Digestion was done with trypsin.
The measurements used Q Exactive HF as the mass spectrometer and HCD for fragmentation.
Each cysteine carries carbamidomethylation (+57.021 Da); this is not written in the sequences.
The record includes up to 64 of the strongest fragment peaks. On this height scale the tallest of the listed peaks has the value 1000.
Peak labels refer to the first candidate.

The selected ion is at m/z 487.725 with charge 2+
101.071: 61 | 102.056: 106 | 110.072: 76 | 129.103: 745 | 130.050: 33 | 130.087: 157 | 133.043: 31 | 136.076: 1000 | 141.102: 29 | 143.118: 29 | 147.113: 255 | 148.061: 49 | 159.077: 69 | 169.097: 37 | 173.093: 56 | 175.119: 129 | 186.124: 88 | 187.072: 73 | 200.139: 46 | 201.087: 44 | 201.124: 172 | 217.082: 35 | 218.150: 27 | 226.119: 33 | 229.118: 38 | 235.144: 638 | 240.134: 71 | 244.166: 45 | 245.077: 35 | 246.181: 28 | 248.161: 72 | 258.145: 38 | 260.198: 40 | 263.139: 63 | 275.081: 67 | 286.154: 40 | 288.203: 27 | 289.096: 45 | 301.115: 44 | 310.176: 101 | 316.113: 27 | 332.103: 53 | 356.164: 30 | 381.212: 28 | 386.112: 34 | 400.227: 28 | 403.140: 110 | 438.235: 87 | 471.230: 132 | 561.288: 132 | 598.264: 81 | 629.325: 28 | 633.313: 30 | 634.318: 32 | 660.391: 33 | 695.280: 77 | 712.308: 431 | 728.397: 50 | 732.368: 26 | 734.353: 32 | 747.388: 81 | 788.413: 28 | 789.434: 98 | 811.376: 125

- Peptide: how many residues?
  8 residues long.

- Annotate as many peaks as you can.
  [(147.11, "y1"), (310.18, "y2"), (381.21, "y3"), (438.24, "y4"), (598.26, "y5"), (712.31, "y6"), (811.38, "y7"), (263.14, "b2"), (129.10, "y1-H2O"), (130.09, "y1-NH3"), (695.28, "y6-NH3"), (235.14, "a2"), (275.08, "internal NC"), (289.10, "internal CGA"), (332.10, "internal NCG"), (403.14, "internal NCGA"), (133.04, "immonium C(cam)"), (136.08, "immonium Y")]

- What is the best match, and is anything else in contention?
  YVNCGAYK
Reliability: 0.99
Runners-up: -

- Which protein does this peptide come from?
  Protein LONG AFTER FAR-RED 3-like (LOC116297301, A0A6P8I8H4, Actinia tenebrosa), residues 115 to 122; number of other genes with the same peptide: 1.